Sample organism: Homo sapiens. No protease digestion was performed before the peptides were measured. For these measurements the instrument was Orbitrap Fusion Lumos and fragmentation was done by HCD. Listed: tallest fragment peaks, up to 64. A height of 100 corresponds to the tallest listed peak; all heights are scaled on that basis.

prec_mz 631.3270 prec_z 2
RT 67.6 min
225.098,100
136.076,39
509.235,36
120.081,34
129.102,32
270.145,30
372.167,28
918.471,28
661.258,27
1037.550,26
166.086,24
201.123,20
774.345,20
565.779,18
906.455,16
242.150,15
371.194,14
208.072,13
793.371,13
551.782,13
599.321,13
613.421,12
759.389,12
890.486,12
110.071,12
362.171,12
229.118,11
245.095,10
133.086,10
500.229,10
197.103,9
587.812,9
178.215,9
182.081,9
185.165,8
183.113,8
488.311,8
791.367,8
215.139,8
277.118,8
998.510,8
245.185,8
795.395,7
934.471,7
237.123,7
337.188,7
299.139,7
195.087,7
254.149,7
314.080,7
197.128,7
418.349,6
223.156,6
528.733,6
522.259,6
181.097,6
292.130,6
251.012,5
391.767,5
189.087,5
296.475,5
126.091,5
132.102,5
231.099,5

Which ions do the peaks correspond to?
m/z 132.10: y1
m/z 245.19: y2
m/z 488.31: y4
m/z 890.49: y8
m/z 1037.55: y9
m/z 587.81: y10^2
m/z 225.10: b2
m/z 372.17: b3
m/z 661.26: b6
m/z 774.35: b7
m/z 509.24: b9^2
m/z 565.78: b10^2
m/z 500.23: b9-H2O^2
m/z 197.10: a2
m/z 201.12: int(DL-CO)
m/z 229.12: int(DL)
m/z 110.07: H immonium
m/z 120.08: F immonium

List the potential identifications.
{"SHFSSDLKDLL": "99%"}

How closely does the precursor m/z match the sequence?
We calculate m/z 631.3248, so the error is +3.5 ppm.

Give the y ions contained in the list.
y1, y2, y4, y8, y9 and y10.

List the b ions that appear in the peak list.
b2, b3, b6, b7, b9 and b10.

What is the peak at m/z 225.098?
m/z 225.098, ion b2, the first 2 residues (SH), charge 1+.